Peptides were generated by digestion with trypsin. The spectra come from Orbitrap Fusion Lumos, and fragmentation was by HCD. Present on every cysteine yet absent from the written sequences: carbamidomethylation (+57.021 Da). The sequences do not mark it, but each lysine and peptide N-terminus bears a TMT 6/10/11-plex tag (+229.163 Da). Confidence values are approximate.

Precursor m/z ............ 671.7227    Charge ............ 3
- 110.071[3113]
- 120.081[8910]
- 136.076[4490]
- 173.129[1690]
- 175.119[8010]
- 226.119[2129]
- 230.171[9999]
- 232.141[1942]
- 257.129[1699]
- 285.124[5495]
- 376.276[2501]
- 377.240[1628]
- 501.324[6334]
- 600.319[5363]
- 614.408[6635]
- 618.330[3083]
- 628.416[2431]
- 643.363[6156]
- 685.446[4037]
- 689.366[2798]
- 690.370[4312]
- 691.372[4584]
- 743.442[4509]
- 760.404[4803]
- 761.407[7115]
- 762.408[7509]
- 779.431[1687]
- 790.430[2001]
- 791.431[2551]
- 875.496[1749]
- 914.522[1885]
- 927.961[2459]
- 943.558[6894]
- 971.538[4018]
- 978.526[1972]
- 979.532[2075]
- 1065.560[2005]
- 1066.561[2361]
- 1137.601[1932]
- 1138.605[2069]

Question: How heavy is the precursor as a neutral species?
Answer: The calculation (m/z − 1.00728) × 3 returns 2012.146 Da.

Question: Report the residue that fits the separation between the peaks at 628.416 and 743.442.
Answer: With a residue mass of 115.027, aspartate (D) matches the gap of 115.026.

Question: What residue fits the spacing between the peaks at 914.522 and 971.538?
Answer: Spacing 57.016 -> glycine (G), residue mass 57.021.

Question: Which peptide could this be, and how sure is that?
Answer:
#1 GTLIANDGVSLDAVLLGR: almost certain, 99%

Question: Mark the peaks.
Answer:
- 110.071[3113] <unassigned>
- 120.081[8910] <unassigned>
- 136.076[4490] <unassigned>
- 173.129[1690] <unassigned>
- 175.119[8010] <y1>
- 226.119[2129] <unassigned>
- 230.171[9999] <whole tag>
- 232.141[1942] <y2>
- 257.129[1699] <unassigned>
- 285.124[5495] <unassigned>
- 376.276[2501] <unassigned>
- 377.240[1628] <unassigned>
- 501.324[6334] <b3>
- 600.319[5363] <unassigned>
- 614.408[6635] <b4>
- 618.330[3083] <unassigned>
- 628.416[2431] <y6>
- 643.363[6156] <unassigned>
- 685.446[4037] <b5>
- 689.366[2798] <unassigned>
- 690.370[4312] <unassigned>
- 691.372[4584] <y14-18^2>
- 743.442[4509] <y7>
- 760.404[4803] <unassigned>
- 761.407[7115] <unassigned>
- 762.408[7509] <unassigned>
- 779.431[1687] <unassigned>
- 790.430[2001] <unassigned>
- 791.431[2551] <unassigned>
- 875.496[1749] <unassigned>
- 914.522[1885] <b7>
- 927.961[2459] <unassigned>
- 943.558[6894] <y9>
- 971.538[4018] <b8>
- 978.526[1972] <unassigned>
- 979.532[2075] <unassigned>
- 1065.560[2005] <unassigned>
- 1066.561[2361] <unassigned>
- 1137.601[1932] <unassigned>
- 1138.605[2069] <unassigned>